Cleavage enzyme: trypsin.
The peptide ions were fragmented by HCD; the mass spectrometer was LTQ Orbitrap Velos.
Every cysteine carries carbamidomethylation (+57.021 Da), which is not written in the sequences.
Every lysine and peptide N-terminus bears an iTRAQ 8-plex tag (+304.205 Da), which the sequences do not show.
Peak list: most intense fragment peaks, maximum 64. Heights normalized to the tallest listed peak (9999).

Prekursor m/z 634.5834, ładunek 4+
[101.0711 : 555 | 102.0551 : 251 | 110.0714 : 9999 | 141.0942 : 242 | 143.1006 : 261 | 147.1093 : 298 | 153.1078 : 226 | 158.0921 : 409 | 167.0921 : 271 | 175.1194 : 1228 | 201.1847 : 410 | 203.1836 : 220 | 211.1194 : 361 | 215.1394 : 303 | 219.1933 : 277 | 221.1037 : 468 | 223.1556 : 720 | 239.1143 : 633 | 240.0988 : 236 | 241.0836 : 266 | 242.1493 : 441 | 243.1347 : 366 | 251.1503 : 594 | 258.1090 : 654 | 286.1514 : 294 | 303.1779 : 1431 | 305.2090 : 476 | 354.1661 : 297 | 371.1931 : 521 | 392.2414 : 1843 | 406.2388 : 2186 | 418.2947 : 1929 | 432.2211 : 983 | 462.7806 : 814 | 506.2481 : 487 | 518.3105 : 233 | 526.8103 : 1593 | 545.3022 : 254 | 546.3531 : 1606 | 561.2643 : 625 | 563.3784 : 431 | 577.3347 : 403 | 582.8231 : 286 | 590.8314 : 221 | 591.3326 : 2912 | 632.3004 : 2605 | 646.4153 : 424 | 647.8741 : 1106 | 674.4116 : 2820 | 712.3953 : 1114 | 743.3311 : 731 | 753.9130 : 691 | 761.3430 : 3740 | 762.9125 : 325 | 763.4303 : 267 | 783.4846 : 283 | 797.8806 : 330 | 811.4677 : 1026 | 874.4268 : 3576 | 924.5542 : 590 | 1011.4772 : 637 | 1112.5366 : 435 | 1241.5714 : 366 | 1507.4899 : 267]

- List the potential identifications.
  1. LQQHIQELETHLEAEEGAR [0.99]

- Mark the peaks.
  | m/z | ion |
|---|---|
| 101.07 | imm Q |
| 102.06 | imm E |
| 110.07 | imm H |
| 158.09 | y1-NH3+ |
| 175.12 | y1+ |
| 211.12 | internal TH-CO |
| 215.14 | internal EL-CO |
| 221.10 | internal TH-H2O |
| 223.16 | internal HI-CO |
| 239.11 | internal TH |
| 240.10 | internal QE-H2O |
| 242.15 | internal IQ |
| 243.13 | internal EL |
| 251.15 | internal HI |
| 258.11 | internal QE |
| 286.15 | y3-NH3+ |
| 303.18 | y3+ |
| 305.21 | tag ion |
| 371.19 | internal IQE |
| 406.24 | b4++ |
| 418.29 | b1+ |
| 432.22 | y4+ |
| 462.78 | b5++ |
| 506.25 | y9++ |
| 526.81 | b6++ |
| 546.35 | b2+ |
| 561.26 | y5+ |
| 582.82 | b7-NH3++ |
| 591.33 | b7++ |
| 632.30 | y6+ |
| 646.42 | a3+ |
| 647.87 | b8++ |
| 674.41 | b3+ |
| 712.40 | b9++ |
| 743.33 | y7-H2O+ |
| 753.91 | b10-H2O++ |
| 761.34 | y7+ |
| 762.91 | b10++ |
| 783.48 | a4+ |
| 797.88 | y14-NH3++ |
| 811.47 | b4+ |
| 874.43 | y8+ |
| 924.55 | b5+ |
| 1011.48 | y9+ |
| 1112.54 | y10+ |
| 1241.57 | y11+ |

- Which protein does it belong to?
  Myosin heavy chain 14 (Myh14, A0A8I6A9A3, Rattus norvegicus), residues 1010 to 1028.